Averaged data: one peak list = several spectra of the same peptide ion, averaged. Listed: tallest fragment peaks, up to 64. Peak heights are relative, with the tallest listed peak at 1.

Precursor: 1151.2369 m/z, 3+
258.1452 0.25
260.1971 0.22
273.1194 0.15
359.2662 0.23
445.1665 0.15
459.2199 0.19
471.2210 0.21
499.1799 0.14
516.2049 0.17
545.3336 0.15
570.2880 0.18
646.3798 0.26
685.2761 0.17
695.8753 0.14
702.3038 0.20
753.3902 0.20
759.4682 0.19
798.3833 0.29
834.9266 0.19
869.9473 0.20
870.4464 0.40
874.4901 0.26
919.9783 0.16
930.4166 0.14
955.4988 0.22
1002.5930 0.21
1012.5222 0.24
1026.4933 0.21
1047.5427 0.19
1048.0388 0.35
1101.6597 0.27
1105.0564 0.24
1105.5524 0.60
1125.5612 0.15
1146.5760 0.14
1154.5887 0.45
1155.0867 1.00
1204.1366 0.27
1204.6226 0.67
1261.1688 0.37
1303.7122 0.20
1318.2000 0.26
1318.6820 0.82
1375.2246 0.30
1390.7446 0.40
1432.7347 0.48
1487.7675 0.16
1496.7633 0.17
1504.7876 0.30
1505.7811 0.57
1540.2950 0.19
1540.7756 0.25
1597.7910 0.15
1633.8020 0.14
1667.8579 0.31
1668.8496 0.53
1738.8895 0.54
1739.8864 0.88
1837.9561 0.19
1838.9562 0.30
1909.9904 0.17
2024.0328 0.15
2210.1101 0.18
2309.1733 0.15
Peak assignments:
* 1155.0867 = y22++
* 1739.8864 = y16
* 1318.6820 = y25++
* 1204.6226 = y23++
* 1105.5524 = y21++
* 1505.7811 = y14
* 1668.8496 = y15
* 1432.7347 = y27++
* 870.4464 = y16++
* 1390.7446 = y13
* 1261.1688 = y24++
* 1048.0388 = y20++
* 1838.9562 = y17
* 1375.2246 = y26++
* 1101.6597 = y10
* 646.3798 = y6
* 874.4901 = y8
* 258.1452 = b3
* 1540.7756 = y29++ isotope
* 1012.5222 = y19++
* 359.2662 = y3
* 260.1971 = y2
* 955.4988 = y18++
* 1002.5930 = y9
* 1026.4933 = b10-H2O
* 753.3902 = y14++
* 1303.7122 = y12
* 1540.2950 = y29++
* 759.4682 = y7
* 834.9266 = y15++
* 2210.1101 = y21
* 685.2761 = b7-H2O
* 1909.9904 = y18
* 1496.7633 = y28++
* 919.9783 = y17++
* 1487.7675 = y14-H2O
* 1125.5612 = b11-H2O
* 2024.0328 = y19
* 2309.1733 = y22
* 545.3336 = y5
* 1597.7910 = y30++
* 1146.5760 = y22-NH3++
* 695.8753 = y13++
Possible identities:
* SVAN[Deamidated]SQDIDLVVDANAVAYN[Deamidated]SSDVKDITADVLK (high, 98%)
Molecular formula: C147H239N37O58
Theoretical neutral mass: 3450.6890 Da
Cleavages seen: 27 of 32
Protein: Chaperone protein Skp (skp, P0AEU7)
Taxon: Escherichia coli

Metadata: The sample material stems from Escherichia coli. Dissociation method: HCD.